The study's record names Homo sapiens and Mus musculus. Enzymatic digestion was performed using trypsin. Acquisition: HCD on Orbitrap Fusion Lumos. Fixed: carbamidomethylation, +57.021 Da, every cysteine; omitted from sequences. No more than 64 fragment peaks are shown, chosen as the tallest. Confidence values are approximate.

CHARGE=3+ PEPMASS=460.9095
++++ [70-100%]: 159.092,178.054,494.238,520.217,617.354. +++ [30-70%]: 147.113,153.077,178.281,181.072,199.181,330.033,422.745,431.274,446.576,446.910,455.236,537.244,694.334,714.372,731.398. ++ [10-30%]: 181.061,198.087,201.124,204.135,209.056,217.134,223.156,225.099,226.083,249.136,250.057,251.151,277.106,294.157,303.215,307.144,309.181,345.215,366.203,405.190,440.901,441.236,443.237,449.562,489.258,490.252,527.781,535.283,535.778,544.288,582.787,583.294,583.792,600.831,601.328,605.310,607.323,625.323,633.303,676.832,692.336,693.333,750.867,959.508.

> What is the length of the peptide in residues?
Number of residues: 10.

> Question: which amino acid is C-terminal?
Lysine, i.e. K.

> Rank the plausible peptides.
1. (+43.01)-HIQDLNWQRK | 90%

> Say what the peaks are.
159.092 (imm(W)), 617.354 (y4), 520.217 (b4-NH3), 431.274 (y3), 731.398 (y5), 537.244 (b4), 422.745 (y6^2), 714.372 (y5-NH3), 181.072 (b1), 147.113 (y1), 455.236 (prec-NH3^3), 153.077 (a1), 294.157 (b2), 535.778 (y8-NH3^2), 959.508 (y7), 309.181 (y4^2), 544.288 (y8^2), 405.190 (b3-NH3), 600.831 (y9^2), 366.203 (y5^2), 303.215 (y2), 535.283 (y8-H2O^2), 633.303 (b5-NH3)

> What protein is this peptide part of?
Pre-mRNA-splicing factor SPF27 (BCAS2, O75934, Homo sapiens), residues 159 to 168 (not unique: other genes encoding it, 1).

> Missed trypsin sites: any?
Uncut after R9; total 1.

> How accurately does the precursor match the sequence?
Error in ppm: +0.6 (calculated m/z 460.9092).